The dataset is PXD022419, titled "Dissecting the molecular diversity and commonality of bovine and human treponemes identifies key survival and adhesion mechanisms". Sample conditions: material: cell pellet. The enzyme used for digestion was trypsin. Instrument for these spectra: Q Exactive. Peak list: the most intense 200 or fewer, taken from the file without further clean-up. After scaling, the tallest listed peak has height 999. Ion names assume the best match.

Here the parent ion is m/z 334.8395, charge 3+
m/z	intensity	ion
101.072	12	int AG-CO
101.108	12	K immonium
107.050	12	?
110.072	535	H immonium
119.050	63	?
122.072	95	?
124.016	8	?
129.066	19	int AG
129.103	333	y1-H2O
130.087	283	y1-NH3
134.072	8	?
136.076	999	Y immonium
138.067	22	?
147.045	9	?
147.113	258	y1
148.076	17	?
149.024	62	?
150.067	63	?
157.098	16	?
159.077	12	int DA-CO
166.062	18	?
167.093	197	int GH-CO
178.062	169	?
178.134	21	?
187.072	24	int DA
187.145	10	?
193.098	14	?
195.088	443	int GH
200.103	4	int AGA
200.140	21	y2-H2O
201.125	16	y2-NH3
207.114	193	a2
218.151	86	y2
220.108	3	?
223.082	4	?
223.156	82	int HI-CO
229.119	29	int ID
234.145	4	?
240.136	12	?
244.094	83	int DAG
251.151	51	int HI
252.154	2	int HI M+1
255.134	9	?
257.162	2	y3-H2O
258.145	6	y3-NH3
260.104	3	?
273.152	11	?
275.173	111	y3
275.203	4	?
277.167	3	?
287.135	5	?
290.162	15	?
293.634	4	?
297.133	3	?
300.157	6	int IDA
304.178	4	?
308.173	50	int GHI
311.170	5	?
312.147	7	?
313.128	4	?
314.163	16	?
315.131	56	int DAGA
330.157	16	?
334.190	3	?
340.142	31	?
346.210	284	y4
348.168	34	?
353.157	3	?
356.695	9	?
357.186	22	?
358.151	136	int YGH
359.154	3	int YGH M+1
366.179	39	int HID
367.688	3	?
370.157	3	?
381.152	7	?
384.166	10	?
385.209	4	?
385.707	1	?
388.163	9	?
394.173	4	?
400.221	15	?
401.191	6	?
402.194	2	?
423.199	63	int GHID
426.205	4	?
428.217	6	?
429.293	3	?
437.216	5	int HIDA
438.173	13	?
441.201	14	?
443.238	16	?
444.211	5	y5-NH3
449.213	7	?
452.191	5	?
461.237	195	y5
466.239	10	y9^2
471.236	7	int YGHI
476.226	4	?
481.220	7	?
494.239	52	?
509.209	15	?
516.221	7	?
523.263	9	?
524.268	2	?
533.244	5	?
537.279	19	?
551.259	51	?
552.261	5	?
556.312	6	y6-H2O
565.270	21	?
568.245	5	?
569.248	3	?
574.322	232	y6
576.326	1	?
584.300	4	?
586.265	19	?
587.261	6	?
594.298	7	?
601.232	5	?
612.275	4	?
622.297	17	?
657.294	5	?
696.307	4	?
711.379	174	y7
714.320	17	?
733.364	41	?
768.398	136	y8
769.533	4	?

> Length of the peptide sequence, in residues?
Its length is 10 residues.

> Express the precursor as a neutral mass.
1001.497 Da, where the mass equals 3 times (m/z − 1.00728).

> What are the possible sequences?
AYGHIDAGAK
Estimated confidence: almost certain

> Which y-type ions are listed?
y1, y2, y3, y4, y5, y6, y7, y8 and y9.

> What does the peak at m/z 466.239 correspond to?
m/z 466.239 is due to y9^2, that is, the last 9 residues (YGHIDAGAK), charge 2+.

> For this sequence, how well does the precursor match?
The expected m/z is 334.8383, making the error +3.6 ppm.